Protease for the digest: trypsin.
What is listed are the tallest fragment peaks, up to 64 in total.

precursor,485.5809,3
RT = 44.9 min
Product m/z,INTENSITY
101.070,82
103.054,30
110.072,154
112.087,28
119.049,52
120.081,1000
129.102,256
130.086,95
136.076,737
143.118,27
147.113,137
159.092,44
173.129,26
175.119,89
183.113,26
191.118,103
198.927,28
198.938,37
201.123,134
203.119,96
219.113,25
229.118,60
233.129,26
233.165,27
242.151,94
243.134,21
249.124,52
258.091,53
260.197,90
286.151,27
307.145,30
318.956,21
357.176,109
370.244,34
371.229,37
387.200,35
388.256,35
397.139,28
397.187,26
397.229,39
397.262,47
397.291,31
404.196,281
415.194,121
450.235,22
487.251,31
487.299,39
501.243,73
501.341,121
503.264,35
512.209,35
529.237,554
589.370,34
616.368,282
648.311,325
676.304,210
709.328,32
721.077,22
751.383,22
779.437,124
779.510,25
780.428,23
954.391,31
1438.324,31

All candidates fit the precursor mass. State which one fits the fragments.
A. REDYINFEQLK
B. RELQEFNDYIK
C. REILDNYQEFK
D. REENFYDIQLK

Candidate D. Compare the matched b and y ions: 4 for A, 3 for B, 2 for C and 11 for D.

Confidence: 0.99
Fragment ions:
101.070  imm(Q)
112.087  imm(R-NH3)
120.081  imm(F)
129.102  y1-H2O
130.086  y1-NH3
136.076  imm(Y)
147.113  y1
201.123  int. DI-CO
229.118  int. DI
242.151  int. IQ
260.197  y2
286.151  b2
357.176  int. DIQ
370.244  y3-H2O
371.229  y3-NH3
387.200  a3
388.256  y3
397.187  b3-H2O
415.194  b3
501.243  a4
501.341  y4
512.209  b4-NH3
529.237  b4
616.368  y5
648.311  a5
676.304  b5
779.437  y6
954.391  b7